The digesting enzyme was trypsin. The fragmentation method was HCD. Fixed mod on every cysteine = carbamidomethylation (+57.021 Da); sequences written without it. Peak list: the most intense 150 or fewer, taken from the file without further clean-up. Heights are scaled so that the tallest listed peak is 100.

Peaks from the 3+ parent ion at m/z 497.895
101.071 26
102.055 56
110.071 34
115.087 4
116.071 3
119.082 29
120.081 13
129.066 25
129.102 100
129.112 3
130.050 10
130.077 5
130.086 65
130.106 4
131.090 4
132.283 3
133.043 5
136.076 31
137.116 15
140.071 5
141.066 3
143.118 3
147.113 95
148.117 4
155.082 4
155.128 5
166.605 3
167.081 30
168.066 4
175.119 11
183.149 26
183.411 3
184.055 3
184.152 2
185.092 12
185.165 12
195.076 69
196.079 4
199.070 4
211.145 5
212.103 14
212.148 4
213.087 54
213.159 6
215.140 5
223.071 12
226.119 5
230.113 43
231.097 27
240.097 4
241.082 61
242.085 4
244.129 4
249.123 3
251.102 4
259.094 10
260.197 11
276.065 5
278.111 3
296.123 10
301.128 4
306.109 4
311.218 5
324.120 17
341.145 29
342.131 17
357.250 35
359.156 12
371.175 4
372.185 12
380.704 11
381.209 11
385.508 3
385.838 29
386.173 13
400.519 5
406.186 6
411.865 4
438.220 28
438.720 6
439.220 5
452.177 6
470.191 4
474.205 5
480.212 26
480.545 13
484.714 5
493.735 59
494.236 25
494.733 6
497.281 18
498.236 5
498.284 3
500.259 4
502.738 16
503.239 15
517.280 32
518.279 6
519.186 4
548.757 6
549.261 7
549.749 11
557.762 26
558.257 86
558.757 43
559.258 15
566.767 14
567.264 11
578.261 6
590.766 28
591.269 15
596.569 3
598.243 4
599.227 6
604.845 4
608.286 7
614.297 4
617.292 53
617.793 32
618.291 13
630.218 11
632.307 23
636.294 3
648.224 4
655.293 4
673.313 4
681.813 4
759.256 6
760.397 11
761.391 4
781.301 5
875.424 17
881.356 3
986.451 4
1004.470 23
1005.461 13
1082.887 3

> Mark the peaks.
y(1) at 147.113 | y(2) at 260.197 | y(3) at 357.250 | y(4) at 517.280 | y(5) at 632.307 | y(6) at 760.397 | y(6)^2+ at 380.704 | y(7) at 875.424 | y(7)^2+ at 438.220 | y(8) at 1004.470 | y(8)^2+ at 502.738 | y(9)^2+ at 566.767 | y(10)^2+ at 617.292 | y(10)^3+ at 411.865 | y(11)^2+ at 681.813 | b(2) at 259.094 | y(1)-18 at 129.102 | y(1)-17 at 130.086 | y(4)-17 at 500.259 | y(5)-18 at 614.297 | y(8)-18 at 986.451 | y(8)-18^2+ at 493.735 | y(9)-18^2+ at 557.762 | y(9)-17^2+ at 558.257 | y(10)-18^2+ at 608.286 | b(2)-18 at 241.082 | b(3)-18 at 342.131 | b(4)-18 at 470.191 | b(5)-18 at 599.227 | a(1) at 102.055 | a(2) at 231.097 | int(PI-28) at 183.149 | int(PI) at 211.145 | int(TQ-18) at 212.103 | int(TQ) at 230.113 | int(DK) at 244.129 | int(DC) at 276.065 | int(ETQ-18) at 341.145 | int(ETQ) at 359.156 | int(CPI) at 371.175 | int(DKDC) at 519.186 | Imm-Q at 101.071 | Imm-C(cam) at 133.043 | y(1)-17 isotope at 131.090 | y(1) isotope at 148.117 | int(PI-28) isotope at 184.152 | b(2)-18 isotope at 242.085 | y(7)^2+ isotope at 438.720 | y(7)^2+ 2nd isotope at 439.220 | y(8)-18^2+ isotope at 494.236 | y(8)-18^2+ 2nd isotope at 494.733 | y(8)^2+ isotope at 503.239 | y(4) isotope at 518.279 | y(9)-17^2+ isotope at 558.757 | y(9)-17^2+ 2nd isotope at 559.258 | y(9)^2+ isotope at 567.264 | y(10)^2+ isotope at 617.793 | y(10)^2+ 2nd isotope at 618.291

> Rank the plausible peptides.
EETQEDKDCPIK (0.99)